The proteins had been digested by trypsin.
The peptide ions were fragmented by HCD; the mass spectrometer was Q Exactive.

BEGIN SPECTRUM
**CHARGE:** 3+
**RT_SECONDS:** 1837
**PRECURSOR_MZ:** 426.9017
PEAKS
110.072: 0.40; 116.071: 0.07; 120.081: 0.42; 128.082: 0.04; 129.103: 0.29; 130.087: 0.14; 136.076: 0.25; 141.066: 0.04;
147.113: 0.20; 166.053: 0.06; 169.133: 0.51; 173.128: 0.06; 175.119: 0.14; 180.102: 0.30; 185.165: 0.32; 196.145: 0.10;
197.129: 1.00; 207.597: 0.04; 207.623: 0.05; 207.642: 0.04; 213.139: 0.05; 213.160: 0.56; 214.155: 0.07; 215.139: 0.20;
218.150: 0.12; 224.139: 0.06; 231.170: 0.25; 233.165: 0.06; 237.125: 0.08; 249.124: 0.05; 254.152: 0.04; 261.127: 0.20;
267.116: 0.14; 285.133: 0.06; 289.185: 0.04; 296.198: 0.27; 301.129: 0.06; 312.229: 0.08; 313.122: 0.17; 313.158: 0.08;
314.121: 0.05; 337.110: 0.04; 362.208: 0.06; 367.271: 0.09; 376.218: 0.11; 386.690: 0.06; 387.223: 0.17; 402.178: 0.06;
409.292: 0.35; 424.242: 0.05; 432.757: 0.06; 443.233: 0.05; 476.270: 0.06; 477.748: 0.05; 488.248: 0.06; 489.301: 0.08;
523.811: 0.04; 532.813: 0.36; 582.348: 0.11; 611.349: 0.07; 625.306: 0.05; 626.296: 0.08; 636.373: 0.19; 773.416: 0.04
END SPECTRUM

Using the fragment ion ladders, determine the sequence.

With a charge of 3+, the precursor at m/z 426.9017 amounts to 1277.683 Da as a neutral molecule.

y fragments, read from the C-terminus, starting with one water and one proton (19.018):
y1 147.113: +128.095 = K
y2 218.150: +71.037 = A
y3 289.185: +71.035 = A
y4 376.218: +87.033 = S
y5 489.301: +113.083 = L/I
y6 636.373: +147.072 = F
y7 773.416: +137.043 = H
Last y -> MH+ (whole peptide): 505.27 = residues not identified by this step

Combined: [505.27]HFLSAAK. These steps give only the mass of each gap. Leu and Ile weigh the same, so both are written L.

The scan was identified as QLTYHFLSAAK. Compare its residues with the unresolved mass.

505.27: QLTY, 505.254 by calculation
Total: 1277.677 Da calculated, 1277.683 Da from the precursor.

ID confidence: 99%
Ions assigned: y1 147.113 | y2 218.150 | y3 289.185 | y4 376.218 | y5 489.301 | y6 636.373 | y7 773.416 | y7 2+ 387.223 | y1-H2O 129.103 | y1-NH3 130.087 | y4-NH3 2+ 180.102 | b2-H2O 224.139 | b4-H2O 488.248 | b5-H2O 625.306 | b5-NH3 626.296 | b5-H2O 2+ 313.158 | b6-H2O 2+ 386.690 | b7-H2O 2+ 443.233 | a2 214.155 | internal TYH 402.178 | immonium H 110.072 | immonium F 120.081 | immonium Y 136.076